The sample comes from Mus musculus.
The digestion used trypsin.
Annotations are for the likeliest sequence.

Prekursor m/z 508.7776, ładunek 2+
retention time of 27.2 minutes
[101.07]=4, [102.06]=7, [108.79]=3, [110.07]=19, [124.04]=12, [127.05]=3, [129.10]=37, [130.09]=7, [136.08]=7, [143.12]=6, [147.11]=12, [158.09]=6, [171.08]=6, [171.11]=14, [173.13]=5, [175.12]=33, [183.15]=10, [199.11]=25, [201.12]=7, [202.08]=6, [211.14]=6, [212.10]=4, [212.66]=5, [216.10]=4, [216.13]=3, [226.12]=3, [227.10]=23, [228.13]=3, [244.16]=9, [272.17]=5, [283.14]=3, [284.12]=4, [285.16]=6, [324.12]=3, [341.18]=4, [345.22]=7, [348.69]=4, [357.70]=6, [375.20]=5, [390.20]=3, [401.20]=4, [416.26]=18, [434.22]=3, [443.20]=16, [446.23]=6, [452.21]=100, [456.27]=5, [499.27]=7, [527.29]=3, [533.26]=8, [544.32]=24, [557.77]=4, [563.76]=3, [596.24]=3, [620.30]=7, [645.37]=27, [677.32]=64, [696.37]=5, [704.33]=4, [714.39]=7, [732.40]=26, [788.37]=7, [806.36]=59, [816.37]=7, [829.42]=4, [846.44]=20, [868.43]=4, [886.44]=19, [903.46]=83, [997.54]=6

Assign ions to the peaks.
y1+ +R: 175.12
y3+ +AV: 345.22
y4+ +A: 416.26
y5+ +Q: 544.32
y6+ +T: 645.37
y7+ +S: 732.40
y8+ +N: 846.44
y9+ +G: 903.46
b2+ +IG: 171.11
b3+ +N: 285.16
y1-NH3+: 158.09
y5-NH3+: 527.29
y7-H2O+: 714.39
y7-H2O++: 357.70
y8-NH3+: 829.42
y9-NH3+: 886.44
a2+: 143.12
immonium Q: 101.07

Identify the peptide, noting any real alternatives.
IGNSTQAAVR - high

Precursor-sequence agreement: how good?
The mass error is -0.4 ppm, as the calculated m/z is 508.7778.

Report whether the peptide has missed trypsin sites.
No site was missed.

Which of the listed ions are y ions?
y1, y3, y4, y5, y6, y7, y8 and y9.